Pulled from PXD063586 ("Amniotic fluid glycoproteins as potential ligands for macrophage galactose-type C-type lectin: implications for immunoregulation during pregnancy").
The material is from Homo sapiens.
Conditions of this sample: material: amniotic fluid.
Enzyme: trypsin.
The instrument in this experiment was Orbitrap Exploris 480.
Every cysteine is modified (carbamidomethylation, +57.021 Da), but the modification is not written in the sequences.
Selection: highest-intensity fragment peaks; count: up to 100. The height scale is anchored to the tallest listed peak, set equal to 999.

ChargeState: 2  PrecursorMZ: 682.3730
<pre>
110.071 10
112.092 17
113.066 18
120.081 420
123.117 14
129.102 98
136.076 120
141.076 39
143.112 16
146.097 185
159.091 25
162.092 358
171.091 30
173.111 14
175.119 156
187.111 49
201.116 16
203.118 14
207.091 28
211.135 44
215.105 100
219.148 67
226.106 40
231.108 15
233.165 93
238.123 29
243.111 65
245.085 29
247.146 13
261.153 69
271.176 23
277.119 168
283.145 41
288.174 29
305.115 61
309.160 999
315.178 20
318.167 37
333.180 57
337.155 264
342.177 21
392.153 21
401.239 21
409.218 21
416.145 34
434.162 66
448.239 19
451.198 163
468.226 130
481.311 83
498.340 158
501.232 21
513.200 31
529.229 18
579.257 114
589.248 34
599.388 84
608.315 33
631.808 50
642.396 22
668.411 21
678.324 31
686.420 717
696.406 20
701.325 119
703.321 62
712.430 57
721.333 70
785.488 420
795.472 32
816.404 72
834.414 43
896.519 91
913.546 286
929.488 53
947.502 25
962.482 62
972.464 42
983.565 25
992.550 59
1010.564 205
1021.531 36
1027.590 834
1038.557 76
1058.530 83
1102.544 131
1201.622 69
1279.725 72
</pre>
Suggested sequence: (+26)-FYNQVSTPLLR (confidence 0.85)
Intensity explained: 63%; Bond coverage: 7 of 10; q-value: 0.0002; Taxon: Homo sapiens; Measured neutral mass: 1362.731 Da; Order not fixed by the main ion series: F1-Y2, P8-L10
Annotated peaks: imm F 120.081, imm Y 136.076, a1 146.097, y1 175.119, int(NQ) 243.111, y2-NH3 271.176, a2 309.160, b2 337.155, int(NQV) 342.177, b3 451.198, y4-NH3 481.311, y4 498.340, b4 579.257, y5 599.388, y6-H2O 668.411, b5 678.324, y6 686.420, y7 785.488, y8-NH3 896.519, y8 913.546, y9-NH3 1010.564, y9 1027.590, b9-H2O 1058.530